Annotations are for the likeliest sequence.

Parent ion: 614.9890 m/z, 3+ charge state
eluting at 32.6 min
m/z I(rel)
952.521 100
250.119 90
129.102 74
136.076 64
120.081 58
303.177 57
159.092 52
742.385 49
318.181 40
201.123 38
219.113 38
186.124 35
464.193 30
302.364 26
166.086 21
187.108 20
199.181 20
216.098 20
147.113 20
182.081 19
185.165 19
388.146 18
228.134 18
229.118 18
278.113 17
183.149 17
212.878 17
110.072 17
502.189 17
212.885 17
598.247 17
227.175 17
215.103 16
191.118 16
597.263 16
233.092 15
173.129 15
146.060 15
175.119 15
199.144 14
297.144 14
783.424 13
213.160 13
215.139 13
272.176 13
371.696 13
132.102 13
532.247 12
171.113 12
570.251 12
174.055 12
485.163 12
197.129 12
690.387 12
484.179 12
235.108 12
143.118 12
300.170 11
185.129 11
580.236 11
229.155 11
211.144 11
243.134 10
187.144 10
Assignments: 952.52 [y8]; 250.12 [a2]; 136.08 [immonium Y]; 303.18 [y2]; 159.09 [immonium W]; 742.39 [y6]; 464.19 [b3]; 278.11 [b2]; 175.12 [y1]; 783.42 [y13^2]; 371.70 [y6^2]; 532.25 [y4]; 690.39 [y12^2]
Best match: NYWLEGKPLPINDQR 99%
Explained intensity: 35%
Observed mass: 1841.945 Da
Order not shown by the fragments: N1-Y2, L4-K7, P8-L9, P10-I11, N12-D13

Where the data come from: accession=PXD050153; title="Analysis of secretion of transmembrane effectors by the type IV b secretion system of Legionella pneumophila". The biological material was derived from Legionella pneumophila. Proteins were subjected to digestion with trypsin. Peptides were fragmented with HCD and the spectra were recorded on Q Exactive.